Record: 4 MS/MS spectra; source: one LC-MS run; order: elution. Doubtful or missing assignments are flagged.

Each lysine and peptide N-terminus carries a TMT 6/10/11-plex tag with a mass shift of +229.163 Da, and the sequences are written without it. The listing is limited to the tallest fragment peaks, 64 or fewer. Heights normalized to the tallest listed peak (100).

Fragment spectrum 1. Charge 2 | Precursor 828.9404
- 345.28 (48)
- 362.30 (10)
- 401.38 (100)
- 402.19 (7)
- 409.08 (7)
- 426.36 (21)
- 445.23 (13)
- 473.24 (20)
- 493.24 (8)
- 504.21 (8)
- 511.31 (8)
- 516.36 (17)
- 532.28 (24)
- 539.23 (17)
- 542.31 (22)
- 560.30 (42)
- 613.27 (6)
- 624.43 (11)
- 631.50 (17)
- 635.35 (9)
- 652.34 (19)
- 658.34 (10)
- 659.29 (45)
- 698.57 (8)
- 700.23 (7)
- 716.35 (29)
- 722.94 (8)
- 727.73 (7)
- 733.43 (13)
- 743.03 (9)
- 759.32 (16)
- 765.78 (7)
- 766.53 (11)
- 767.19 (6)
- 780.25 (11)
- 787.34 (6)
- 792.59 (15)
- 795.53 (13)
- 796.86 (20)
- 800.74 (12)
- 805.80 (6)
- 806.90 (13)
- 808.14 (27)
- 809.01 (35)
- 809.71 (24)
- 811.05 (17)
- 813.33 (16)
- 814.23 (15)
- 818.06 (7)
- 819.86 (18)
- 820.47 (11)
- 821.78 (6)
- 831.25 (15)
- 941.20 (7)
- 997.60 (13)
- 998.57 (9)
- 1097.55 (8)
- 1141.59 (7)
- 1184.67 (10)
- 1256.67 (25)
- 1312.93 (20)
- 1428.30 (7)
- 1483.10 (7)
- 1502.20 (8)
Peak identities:
  401.38 y3+ +LIR
  516.36 y4+ +D
  1097.55 y10+
  1184.67 y11+ +S
  1312.93 y12+ +Q
  345.28 b1+ +N[+0.9840]
  473.24 b2+ +Q
  560.30 b3+ +S
  659.29 b4+ +V
  716.35 b5+ +G
  831.25 b6+ +D
  1141.59 b9+ +PNV
  1256.67 b10+ +D
  542.31 b3-H2O+
  698.57 b5-H2O+
  813.33 b6-H2O+
  445.23 a2+
  532.28 a3+
  631.50 a4+
  819.86 precursor-H2O++
  402.19 y3+ isotope
Peptide: N[+0.9840]QSVGDPNVDLIR
Assignment confidence: firm, 98%

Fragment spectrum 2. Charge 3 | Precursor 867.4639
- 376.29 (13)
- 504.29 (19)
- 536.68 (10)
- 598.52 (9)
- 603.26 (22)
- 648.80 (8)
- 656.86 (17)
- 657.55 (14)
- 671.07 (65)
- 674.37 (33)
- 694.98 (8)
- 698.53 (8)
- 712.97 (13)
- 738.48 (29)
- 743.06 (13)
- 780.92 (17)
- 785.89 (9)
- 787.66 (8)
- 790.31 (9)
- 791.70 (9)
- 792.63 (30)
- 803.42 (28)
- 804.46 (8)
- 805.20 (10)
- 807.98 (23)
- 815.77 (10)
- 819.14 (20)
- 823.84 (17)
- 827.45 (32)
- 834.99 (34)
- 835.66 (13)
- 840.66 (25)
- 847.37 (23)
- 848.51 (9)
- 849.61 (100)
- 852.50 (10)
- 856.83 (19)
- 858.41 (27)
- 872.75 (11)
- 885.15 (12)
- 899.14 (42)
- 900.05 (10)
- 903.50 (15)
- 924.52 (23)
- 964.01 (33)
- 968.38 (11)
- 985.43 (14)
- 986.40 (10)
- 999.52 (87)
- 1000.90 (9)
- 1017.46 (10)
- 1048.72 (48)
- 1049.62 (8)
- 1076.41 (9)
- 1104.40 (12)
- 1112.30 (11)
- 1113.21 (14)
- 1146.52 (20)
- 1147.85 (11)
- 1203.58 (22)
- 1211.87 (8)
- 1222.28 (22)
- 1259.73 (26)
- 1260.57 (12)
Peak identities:
  376.29 y1+ +K
  504.29 y2+ +Q
  603.26 y3+ +V
  674.37 y4+ +A
  803.42 y5+ +E
  1017.46 y7+ +DV
  1146.52 y8+ +E
  1259.73 y9+ +I
  807.98 y12++ +SMH
  985.43 b8+
  1203.58 b10+ +SM
  671.07 b11++ +H
  849.61 b14++ +IED
  899.14 b15++ +V
  1048.72 b18++ +EAV
  852.50 b7-H2O+
  804.46 y5+ isotope
  986.40 b8+ isotope
  1260.57 y9+ isotope
Peptide: AIALANSDSMHIEDVEAVQK isolated at M+1
Assignment confidence: firm, 99%

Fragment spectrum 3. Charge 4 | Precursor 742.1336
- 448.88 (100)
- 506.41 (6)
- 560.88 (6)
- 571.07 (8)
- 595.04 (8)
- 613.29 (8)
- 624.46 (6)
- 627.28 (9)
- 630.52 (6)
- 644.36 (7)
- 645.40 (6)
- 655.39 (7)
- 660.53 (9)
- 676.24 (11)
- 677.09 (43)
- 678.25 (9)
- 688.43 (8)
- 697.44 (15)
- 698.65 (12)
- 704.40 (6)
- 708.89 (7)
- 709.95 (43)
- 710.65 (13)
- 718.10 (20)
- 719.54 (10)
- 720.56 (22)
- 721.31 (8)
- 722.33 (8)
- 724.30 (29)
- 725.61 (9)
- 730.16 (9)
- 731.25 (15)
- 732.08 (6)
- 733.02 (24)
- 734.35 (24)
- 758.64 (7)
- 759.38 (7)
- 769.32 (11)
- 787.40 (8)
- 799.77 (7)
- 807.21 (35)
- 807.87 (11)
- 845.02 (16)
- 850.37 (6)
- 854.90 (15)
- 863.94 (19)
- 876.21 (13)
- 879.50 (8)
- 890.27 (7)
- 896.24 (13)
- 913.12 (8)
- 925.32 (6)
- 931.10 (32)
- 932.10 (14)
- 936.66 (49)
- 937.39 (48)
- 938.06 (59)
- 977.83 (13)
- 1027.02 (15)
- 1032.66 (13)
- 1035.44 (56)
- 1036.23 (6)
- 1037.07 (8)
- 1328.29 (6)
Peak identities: nothing assigned
Peptide: no confident match

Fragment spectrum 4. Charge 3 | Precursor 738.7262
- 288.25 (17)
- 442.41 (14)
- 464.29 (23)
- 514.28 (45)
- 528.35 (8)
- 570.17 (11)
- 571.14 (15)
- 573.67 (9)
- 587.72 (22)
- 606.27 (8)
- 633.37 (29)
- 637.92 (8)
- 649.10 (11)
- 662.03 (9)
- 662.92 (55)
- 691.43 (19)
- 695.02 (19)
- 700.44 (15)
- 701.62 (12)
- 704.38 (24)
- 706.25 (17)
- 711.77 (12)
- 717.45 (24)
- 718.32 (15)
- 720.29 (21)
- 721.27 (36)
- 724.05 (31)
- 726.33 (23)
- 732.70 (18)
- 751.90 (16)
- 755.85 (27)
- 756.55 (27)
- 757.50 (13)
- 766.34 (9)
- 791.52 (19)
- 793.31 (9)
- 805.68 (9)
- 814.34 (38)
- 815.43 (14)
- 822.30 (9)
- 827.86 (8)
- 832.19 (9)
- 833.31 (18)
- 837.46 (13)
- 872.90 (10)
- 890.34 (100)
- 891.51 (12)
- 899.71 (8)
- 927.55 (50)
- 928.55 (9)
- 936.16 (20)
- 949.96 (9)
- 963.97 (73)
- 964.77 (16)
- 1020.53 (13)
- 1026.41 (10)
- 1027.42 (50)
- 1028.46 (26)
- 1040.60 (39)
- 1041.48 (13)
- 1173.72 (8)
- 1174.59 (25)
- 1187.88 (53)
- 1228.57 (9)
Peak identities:
  288.25 y2+ +LR
  633.37 y5+ +SEQ[+0.9840]
  704.38 y6+ +A
  833.31 y7+ +E
  890.34 y8+ +G
  1027.42 y9+ +H
  514.28 y9++
  1174.59 y10+ +F
  587.72 y10++
  822.30 y14++
  442.41 b2+ +LV
  700.44 b4+ +EE
  814.34 b5+ +N
  927.55 b6+ +L
  1040.60 b7+ +L
  662.92 b9++ +FH
  691.43 b10++ +G
  755.85 b11++ +E
  791.52 b12++ +A
  899.71 b14++ +SE
  963.97 b15++ +Q[+0.9840]
  1020.53 b16++ +L
  528.35 y4-H2O+
  732.70 precursor-H2O+++
  891.51 y8+ isotope
  928.55 b6+ isotope
  1028.46 y9+ isotope
  1041.48 b7+ isotope
Peptide: LVEENLLFHGEASEQ[+0.9840]LR
Assignment confidence: firm, 98%

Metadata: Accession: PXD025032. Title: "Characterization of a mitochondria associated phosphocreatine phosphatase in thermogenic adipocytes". The sample analysed here came from Mus musculus. Protease for the digest: trypsin. Instrument used: Orbitrap Fusion Lumos. Fragmentation used: CID. Expect fragment mass errors of up to 0.5 m/z.